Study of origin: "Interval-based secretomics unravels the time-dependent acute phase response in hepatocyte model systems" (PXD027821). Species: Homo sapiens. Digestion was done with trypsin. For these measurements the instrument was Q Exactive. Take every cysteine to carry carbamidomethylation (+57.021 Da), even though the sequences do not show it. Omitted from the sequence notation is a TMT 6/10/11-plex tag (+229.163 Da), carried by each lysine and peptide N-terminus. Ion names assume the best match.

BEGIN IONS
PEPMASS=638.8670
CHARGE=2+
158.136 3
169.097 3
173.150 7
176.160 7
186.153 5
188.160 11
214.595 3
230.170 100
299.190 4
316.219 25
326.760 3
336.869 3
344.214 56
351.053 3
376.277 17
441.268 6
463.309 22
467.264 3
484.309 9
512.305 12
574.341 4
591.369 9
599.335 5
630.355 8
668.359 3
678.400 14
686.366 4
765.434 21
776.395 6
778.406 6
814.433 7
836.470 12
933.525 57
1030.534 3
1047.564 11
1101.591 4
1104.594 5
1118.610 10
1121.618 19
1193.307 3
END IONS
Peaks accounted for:
mz,ion
169.097,internal-PA
230.170,intact tag
316.219,a1+
344.214,b1+
376.277,y1+
441.268,b2+
463.309,y2+
467.264,y7++
484.309,a3+
512.305,b3+
574.341,y3-NH3+
591.369,y3+
599.335,b4+
630.355,prec-NH3++
668.359,b5-H2O+
678.400,y4+
686.366,b5+
765.434,y5+
814.433,b6+
836.470,y6+
933.525,y7+
Top candidate: NPASSQSK
Confidence: near certain
Not ruled out: none close
Error: +0.5 ppm
Matched intensity: 77%
Neutral mass: 1275.719 Da
Order taken from the database: none